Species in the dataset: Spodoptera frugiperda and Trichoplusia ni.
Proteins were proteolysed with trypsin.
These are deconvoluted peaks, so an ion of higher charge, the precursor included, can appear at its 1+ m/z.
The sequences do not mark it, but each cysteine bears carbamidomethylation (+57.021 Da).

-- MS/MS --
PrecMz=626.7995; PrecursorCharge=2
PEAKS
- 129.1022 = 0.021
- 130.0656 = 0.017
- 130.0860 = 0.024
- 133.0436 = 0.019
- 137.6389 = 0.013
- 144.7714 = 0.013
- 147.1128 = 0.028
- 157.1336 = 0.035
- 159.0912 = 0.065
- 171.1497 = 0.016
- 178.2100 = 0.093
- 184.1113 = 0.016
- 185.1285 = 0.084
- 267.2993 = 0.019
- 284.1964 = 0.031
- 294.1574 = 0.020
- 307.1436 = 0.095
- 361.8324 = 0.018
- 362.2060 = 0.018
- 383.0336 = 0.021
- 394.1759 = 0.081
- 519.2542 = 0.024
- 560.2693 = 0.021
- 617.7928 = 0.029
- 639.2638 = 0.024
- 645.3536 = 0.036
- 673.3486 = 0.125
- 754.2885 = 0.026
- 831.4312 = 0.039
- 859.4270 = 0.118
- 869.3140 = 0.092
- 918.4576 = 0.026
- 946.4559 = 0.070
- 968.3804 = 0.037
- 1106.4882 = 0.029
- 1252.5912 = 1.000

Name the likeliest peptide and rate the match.
RSCVGIWSCK
Probability correct: 99%
Could also be: -

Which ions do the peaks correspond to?
1252.5912 (prec+) | 673.3486 (b6+) | 859.4270 (b7+) | 307.1436 (y2+) | 394.1759 (y3+) | 946.4559 (b8+) | 159.0912 (imm W) | 831.4312 (a7+) | 645.3536 (a6+) | 1106.4882 (b9+) | 617.7928 (prec-H2O++) | 147.1128 (y1+) | 918.4576 (a8+) | 130.0860 (y1-NH3+) | 129.1022 (y1-H2O+) | 133.0436 (imm C(cam))

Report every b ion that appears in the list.
b6, b7, b8 and b9.

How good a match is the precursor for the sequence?
Using the theoretical m/z of 626.7999, one obtains an error of -0.6 ppm.